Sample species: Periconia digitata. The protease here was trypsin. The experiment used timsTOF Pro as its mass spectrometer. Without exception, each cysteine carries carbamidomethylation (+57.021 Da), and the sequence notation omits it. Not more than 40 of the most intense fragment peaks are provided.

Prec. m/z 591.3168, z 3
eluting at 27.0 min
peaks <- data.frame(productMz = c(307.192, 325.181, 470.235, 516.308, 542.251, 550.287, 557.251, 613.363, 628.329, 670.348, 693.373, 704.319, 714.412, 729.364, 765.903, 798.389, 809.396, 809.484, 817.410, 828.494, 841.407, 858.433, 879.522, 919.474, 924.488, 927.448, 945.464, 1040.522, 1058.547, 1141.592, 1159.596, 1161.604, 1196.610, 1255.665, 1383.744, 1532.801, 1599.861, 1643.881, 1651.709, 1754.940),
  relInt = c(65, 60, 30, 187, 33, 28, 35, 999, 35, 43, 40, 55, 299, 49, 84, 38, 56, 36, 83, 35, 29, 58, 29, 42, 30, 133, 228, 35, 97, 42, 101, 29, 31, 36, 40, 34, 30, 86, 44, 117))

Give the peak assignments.
y6 at 516.31; y7 at 613.36; y8 at 714.41; y13 2+ at 628.33; y14 at 1383.74; y15 2+ at 765.90; y16 at 1643.88; b8 at 858.43; b9 at 945.46; b10 at 1058.55; b11 at 1159.60; y9-H2O at 809.48; b8-NH3 at 841.41; b9-H2O at 927.45; b11-H2O at 1141.59

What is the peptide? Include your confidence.
1. GALFKPDESLTPGAVAAK, very strong, 99%